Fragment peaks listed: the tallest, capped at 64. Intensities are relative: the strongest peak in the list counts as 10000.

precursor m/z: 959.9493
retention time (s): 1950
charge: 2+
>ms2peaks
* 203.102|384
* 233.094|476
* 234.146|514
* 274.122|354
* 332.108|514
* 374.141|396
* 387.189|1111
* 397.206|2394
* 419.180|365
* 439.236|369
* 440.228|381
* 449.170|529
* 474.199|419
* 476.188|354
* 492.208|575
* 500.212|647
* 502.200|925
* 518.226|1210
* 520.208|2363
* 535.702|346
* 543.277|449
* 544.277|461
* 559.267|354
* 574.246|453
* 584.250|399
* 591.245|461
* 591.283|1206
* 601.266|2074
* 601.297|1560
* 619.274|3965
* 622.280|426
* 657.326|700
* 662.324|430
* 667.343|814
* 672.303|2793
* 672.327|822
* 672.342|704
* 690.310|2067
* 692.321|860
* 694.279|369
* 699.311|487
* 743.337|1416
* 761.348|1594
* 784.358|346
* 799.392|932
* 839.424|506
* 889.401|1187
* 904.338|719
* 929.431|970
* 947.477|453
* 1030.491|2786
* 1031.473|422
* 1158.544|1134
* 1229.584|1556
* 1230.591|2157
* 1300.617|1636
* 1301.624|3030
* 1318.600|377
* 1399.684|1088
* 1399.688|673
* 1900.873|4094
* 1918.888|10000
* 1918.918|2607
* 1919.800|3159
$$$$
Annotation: y2+ +SK = 234.146, y3+ +Y = 397.206, y4+ +F = 544.277, y5+ +G = 601.297, y6+ +A = 672.342, y8+ +EQ = 929.431, y9+ +T = 1030.491, y10+ +Q = 1158.544, y11+ +A = 1229.584, y12+ +A = 1300.617, y13+ +V = 1399.684, b2+ +TM = 233.094, b4+ +TD = 449.170, b5+ +A = 520.208, b6+ +V = 619.274, b7+ +A = 690.310, b8+ +A = 761.348, b9+ +Q = 889.401, b13+ = 1318.600, y15-H2O++ = 784.358, b5-H2O+ = 502.200, b6-H2O+ = 601.266, b7-H2O+ = 672.303, b8-H2O+ = 743.337, a6+ = 591.283, precursor+ = 1918.888, internal TDAV = 387.189, y11+ 13C = 1230.591
Candidates, best first:
1) TMTDAVAAQTEQAGFYSK: 99%
Modified residues: none
Precursor error: +3.2 ppm
Matched intensity: 62%
Backbone bonds with an ion: 13 of 17
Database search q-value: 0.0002
Measured neutral mass: 1917.884 Da
Termini: one end was not made by the enzyme

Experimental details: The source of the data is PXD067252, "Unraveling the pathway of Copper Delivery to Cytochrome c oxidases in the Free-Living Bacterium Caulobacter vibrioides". The sample is from Caulobacter vibrioides NA1000. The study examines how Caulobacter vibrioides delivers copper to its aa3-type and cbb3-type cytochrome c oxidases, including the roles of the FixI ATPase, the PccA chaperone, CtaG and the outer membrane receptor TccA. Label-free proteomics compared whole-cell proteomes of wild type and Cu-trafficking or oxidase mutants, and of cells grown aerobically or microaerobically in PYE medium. Sample conditions: strain: NA1000; material: whole cells. The digesting enzyme was trypsin. Which instrument? timsTOF Pro.